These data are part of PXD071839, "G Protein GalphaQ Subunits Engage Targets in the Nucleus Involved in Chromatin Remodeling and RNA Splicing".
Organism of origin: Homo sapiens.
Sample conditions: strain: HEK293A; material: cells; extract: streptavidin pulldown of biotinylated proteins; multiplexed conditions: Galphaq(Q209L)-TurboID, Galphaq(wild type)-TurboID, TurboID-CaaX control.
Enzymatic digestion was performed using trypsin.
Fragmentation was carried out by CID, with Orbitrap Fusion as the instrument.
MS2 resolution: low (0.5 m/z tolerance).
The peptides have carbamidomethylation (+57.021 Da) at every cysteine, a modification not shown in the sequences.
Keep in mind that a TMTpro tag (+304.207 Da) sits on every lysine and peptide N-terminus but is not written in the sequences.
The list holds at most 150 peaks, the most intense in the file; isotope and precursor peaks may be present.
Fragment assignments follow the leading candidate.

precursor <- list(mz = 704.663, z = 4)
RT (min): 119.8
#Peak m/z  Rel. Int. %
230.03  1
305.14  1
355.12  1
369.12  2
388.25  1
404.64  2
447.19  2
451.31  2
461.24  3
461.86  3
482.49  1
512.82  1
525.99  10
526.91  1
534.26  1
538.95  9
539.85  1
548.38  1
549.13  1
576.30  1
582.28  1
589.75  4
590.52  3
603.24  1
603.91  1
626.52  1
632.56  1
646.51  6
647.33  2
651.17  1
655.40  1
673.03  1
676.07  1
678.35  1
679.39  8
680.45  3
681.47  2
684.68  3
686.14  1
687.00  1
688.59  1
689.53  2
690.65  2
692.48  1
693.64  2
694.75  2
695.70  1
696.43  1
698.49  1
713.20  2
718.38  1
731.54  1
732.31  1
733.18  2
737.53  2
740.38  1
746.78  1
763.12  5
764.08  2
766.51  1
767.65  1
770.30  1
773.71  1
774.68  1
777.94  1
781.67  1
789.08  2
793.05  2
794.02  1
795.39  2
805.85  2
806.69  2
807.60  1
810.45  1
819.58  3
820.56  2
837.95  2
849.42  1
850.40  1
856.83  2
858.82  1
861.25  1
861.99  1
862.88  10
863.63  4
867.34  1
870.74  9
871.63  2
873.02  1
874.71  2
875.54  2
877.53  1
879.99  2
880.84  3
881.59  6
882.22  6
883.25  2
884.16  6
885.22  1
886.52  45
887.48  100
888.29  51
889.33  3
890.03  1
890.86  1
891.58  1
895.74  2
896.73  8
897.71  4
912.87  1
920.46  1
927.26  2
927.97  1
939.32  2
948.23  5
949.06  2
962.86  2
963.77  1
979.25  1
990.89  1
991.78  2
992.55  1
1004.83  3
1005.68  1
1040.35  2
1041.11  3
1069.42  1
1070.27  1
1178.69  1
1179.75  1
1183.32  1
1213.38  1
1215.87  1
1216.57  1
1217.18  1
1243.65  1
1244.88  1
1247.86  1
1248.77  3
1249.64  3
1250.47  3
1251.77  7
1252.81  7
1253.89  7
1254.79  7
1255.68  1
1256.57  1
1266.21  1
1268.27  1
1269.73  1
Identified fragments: y1 = 451.31 | y3 = 679.39 | y7²⁺ = 538.95 | y11²⁺ = 763.12 | y12²⁺ = 819.58 | y14²⁺ = 948.23 | y15²⁺ = 1004.83 | y16²⁺ = 1040.35 | b1 = 737.53 | b4²⁺ = 525.99 | b6²⁺ = 646.51 | b10²⁺ = 870.74 | y3 isotope = 680.45
Matches:
1. KALEQLN(deam)GFELAGRPMK | 90%
Modifications: deamidation on N7
Molecular formula: C108[13C]21H214N26[15N]6O34S
Theoretical neutral mass: 2814.6248 Da
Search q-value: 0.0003
Organism: Homo sapiens
Observed mass: 2814.623 Da
Residues whose order the peaks leave open: N7-E10, L11-R14, P15-M16